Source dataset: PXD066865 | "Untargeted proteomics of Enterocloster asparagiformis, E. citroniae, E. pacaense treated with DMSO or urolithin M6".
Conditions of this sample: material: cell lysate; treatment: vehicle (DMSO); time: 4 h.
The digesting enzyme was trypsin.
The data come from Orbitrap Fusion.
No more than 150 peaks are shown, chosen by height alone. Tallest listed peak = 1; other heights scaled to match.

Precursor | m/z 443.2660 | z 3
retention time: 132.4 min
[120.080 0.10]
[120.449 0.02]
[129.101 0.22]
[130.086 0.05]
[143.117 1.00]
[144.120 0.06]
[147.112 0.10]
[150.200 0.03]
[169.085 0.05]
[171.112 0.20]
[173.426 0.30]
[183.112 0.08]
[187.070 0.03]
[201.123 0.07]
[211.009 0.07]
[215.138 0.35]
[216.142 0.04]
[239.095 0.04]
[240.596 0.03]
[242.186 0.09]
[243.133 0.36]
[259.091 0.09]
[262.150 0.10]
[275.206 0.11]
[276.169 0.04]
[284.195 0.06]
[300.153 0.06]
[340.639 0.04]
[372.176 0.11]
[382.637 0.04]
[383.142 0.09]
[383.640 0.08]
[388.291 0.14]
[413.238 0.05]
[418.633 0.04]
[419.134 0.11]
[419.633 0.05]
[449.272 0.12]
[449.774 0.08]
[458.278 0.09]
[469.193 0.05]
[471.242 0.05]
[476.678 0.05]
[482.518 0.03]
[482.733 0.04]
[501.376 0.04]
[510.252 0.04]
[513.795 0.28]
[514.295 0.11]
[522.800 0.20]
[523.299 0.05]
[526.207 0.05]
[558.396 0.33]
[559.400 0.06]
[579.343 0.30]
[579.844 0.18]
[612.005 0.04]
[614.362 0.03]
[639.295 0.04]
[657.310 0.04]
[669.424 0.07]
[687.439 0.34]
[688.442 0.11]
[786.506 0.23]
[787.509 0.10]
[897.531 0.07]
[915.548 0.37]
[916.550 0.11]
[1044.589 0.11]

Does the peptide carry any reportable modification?
No.

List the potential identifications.
GLLEEVEGILKK
Probability: 99%

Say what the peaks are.
147.112 [y_1], 275.206 [y_2], 388.291 [y_3], 501.376 [y_4], 558.396 [y_5], 687.439 [y_6], 786.506 [y_7], 915.548 [y_8], 458.278 [y_8^2], 1044.589 [y_9], 522.800 [y_9^2], 579.343 [y_10^2], 171.112 [b_2], 284.195 [b_3], 413.238 [b_4], 129.101 [y_1-H2O], 130.086 [y_1-NH3], 669.424 [y_6-H2O], 897.531 [y_8-H2O], 449.272 [y_8-H2O^2], 513.795 [y_9-H2O^2], 143.117 [a_2], 187.070 [int. EG], 215.138 [int. LE-CO], 242.186 [int. LK], 243.133 [int. LE], 259.091 [int. EE], 300.153 [int. EGI], 372.176 [int. LEE], 471.242 [int. LEEV], 144.120 [a_2 M+1], 216.142 [int. LE-CO M+1], 449.774 [y_8-H2O^2 M+1], 514.295 [y_9-H2O^2 M+1], 523.299 [y_9^2 M+1], 559.400 [y_5 M+1], 579.844 [y_10^2 M+1], 688.442 [y_6 M+1], 787.509 [y_7 M+1], 916.550 [y_8 M+1]

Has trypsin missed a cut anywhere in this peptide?
Yes, 1; the enzyme did not cut after K11.